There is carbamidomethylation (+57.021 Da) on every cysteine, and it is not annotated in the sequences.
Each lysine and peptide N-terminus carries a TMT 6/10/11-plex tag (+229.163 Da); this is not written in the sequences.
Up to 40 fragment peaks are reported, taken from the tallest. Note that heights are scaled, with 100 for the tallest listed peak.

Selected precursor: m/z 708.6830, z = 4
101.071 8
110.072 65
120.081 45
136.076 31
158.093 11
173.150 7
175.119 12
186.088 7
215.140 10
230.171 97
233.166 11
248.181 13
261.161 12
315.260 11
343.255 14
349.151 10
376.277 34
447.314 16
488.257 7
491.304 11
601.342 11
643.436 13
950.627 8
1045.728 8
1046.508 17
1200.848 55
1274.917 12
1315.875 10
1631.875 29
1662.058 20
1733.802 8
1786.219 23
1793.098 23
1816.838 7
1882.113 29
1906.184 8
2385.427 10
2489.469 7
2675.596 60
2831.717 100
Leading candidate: ICGLEEDLKN(deam)GKILLAK (confidence 80%)
Fragment annotation: {"precursor": 2831.72, "tag ion": 230.17, "y7": 1200.85, "y1": 376.28, "b10": 1631.88, "y10": 1786.22, "b7": 1046.51, "y2": 447.31, "b1": 343.26, "a1": 315.26, "y8": 1315.88, "b15": 2385.43, "y16": 2489.47}

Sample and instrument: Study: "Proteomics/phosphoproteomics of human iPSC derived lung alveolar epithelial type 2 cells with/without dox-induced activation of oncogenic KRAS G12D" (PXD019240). The material is from Homo sapiens. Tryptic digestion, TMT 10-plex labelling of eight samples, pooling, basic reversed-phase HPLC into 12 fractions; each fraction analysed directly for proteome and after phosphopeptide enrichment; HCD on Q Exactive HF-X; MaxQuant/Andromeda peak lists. Recorded for this sample: strain: iPSC line with NKX2-1 GFP and SFTPC tdTomato reporters; material: iPSC-derived alveolar epithelial type 2 cells; genotype: doxycycline-inducible KRAS G12D in AAVS1; extract: whole proteome; tmt mix: doxycycline vs vehicle. Peptides were generated by digestion with trypsin. Instrument of acquisition: Q Exactive HF-X. These are deconvoluted peaks, so an ion of higher charge, the precursor included, can appear at its 1+ m/z.